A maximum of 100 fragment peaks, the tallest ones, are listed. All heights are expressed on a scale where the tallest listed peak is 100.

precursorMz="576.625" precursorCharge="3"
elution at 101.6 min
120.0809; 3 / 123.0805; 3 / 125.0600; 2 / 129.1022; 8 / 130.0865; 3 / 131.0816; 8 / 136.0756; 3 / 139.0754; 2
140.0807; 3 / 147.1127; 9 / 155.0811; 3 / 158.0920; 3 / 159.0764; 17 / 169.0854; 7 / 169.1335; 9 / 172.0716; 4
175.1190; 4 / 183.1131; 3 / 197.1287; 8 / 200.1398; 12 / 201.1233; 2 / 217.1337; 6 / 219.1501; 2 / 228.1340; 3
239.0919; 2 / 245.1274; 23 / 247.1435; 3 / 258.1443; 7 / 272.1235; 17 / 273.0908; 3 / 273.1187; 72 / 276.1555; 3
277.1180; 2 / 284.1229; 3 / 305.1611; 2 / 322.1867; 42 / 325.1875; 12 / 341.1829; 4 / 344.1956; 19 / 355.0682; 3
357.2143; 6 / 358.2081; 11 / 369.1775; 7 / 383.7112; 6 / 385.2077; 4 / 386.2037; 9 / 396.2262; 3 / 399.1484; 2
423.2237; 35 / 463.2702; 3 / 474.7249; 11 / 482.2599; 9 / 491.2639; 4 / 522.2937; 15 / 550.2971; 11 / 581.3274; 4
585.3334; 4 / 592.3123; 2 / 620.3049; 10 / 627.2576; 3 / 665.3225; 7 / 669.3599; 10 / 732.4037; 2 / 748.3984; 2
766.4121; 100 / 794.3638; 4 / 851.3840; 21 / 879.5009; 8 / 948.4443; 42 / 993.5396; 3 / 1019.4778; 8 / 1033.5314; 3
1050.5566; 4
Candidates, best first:
  VGDLPVQAPGEDLDFR | almost certain
PTMs: none
Elemental formula: C76H118N20O26
Intensity explained: 32%
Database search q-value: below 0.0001
Neutral mass: 1726.853 Da
Order not shown by the fragments: V1-D3, L13-D14
Peak annotations: 175.12 y1; 322.19 y2; 550.30 y4; 665.32 y5; 794.36 y6; 851.38 y7; 948.44 y8; 474.72 y8++; 1019.48 y9; 272.12 b3; 385.21 b4; 482.26 b5; 581.33 b6; 158.09 y1-NH3; 305.16 y2-NH3; 129.10 a2; 357.21 a4; 284.12 PGE internal; 325.19 PVQ internal; 396.23 PVQA internal; 399.15 PGED internal; 627.26 PGEDLD internal; 120.08 imm(F)

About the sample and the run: Taxonomy: Chlamydomonas reinhardtii. The sample: material: soluble secretome of mating gametes; extract: SDS-PAGE gel slice, tryptic digest. The digest was prepared with trypsin. Note that the instrument was Orbitrap Fusion.